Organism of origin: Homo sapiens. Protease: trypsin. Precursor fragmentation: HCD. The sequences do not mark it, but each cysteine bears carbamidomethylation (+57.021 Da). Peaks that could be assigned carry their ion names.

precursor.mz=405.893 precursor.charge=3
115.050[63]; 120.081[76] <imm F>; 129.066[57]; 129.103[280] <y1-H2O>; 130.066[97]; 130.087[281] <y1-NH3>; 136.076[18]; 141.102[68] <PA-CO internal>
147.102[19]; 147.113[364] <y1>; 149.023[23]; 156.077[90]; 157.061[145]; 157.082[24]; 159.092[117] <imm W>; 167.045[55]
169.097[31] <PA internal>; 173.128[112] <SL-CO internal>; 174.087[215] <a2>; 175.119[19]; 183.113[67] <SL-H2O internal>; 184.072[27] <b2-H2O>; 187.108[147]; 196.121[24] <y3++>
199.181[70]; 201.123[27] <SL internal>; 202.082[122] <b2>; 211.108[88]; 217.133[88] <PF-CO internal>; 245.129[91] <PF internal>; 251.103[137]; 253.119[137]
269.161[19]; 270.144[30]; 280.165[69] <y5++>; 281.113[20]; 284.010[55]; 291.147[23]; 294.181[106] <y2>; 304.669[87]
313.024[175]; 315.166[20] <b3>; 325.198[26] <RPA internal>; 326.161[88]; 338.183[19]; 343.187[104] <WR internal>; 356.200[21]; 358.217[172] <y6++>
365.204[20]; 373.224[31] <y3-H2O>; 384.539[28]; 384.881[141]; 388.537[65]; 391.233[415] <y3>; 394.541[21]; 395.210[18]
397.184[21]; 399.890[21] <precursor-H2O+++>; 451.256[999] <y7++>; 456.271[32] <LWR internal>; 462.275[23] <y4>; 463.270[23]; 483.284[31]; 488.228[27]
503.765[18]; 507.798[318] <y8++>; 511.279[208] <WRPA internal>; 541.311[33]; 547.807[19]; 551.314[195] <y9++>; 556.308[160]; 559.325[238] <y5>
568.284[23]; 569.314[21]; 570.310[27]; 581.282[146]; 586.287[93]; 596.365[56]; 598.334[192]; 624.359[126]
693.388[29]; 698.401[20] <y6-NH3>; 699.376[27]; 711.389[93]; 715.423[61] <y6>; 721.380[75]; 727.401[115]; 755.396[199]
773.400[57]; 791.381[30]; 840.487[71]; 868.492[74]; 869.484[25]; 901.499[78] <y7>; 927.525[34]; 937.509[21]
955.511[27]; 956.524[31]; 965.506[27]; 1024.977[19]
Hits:
1. NSLWRPAPFK - firm, 99%
Chemical formula: C58H86N16O13 | Backbone bonds with an ion: 9 of 9 | Source protein: E3 ubiquitin-protein ligase TRIM13 (TRIM13, O60858) | Protein positions: 44-53 | Observed mass: 1214.657 Da